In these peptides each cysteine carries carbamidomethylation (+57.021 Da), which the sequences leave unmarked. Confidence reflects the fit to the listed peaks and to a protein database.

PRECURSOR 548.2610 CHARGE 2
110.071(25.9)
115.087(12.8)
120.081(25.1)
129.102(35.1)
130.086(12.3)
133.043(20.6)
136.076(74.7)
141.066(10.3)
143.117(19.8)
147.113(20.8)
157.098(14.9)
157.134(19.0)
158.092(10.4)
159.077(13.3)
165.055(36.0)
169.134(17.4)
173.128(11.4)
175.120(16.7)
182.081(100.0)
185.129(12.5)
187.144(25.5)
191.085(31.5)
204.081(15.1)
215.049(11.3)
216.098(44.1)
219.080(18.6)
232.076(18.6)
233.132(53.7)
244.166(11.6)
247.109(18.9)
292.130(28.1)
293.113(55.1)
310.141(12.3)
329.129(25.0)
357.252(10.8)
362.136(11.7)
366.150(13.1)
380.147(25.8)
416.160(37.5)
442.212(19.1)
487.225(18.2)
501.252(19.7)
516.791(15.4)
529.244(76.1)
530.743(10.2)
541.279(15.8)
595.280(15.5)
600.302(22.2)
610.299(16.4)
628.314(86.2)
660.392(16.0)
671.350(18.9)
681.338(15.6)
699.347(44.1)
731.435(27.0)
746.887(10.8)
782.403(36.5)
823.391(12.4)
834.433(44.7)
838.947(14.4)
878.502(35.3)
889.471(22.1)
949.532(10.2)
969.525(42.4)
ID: SPCALVASQY [confident]
Formula: C47H74N12O16S | Error: +0.7 ppm | Intensity explained: 43% | Precursor neutral mass: 1094.507 Da
Fragment annotation:
110.071(25.9) <?>
115.087(12.8) <?>
120.081(25.1) <?>
129.102(35.1) <?>
130.086(12.3) <?>
133.043(20.6) <Imm-C(cam)>
136.076(74.7) <Imm-Y>
141.066(10.3) <?>
143.117(19.8) <?>
147.113(20.8) <?>
157.098(14.9) <a2>
157.134(19.0) <?>
158.092(10.4) <?>
159.077(13.3) <?>
165.055(36.0) <?>
169.134(17.4) <?>
173.128(11.4) <?>
175.120(16.7) <?>
182.081(100.0) <y1>
185.129(12.5) <?>
187.144(25.5) <?>
191.085(31.5) <?>
204.081(15.1) <?>
215.049(11.3) <?>
216.098(44.1) <?>
219.080(18.6) <?>
232.076(18.6) <?>
233.132(53.7) <?>
244.166(11.6) <?>
247.109(18.9) <?>
292.130(28.1) <y2-18>
293.113(55.1) <y2-17>
310.141(12.3) <y2>
329.129(25.0) <internal PCA>
357.252(10.8) <?>
362.136(11.7) <?>
366.150(13.1) <?>
380.147(25.8) <y3-17>
416.160(37.5) <b4>
442.212(19.1) <internal PCAL>
487.225(18.2) <?>
501.252(19.7) <a5>
516.791(15.4) <?>
529.244(76.1) <b5>
530.743(10.2) <?>
541.279(15.8) <internal PCALV>
595.280(15.5) <?>
600.302(22.2) <?>
610.299(16.4) <b6-18>
628.314(86.2) <b6>
660.392(16.0) <?>
671.350(18.9) <a7>
681.338(15.6) <b7-18>
699.347(44.1) <b7>
731.435(27.0) <?>
746.887(10.8) <?>
782.403(36.5) <?>
823.391(12.4) <?>
834.433(44.7) <?>
838.947(14.4) <?>
878.502(35.3) <?>
889.471(22.1) <?>
949.532(10.2) <?>
969.525(42.4) <?>

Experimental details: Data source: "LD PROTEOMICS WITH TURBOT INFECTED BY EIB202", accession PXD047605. Species sampled: Scophthalmus maximus. The sample: material: liver lipid droplets; time: 48 hours post-injection; treatment: PBS injection (control). The digestion used trypsin. Measured on Q Exactive HF (HCD).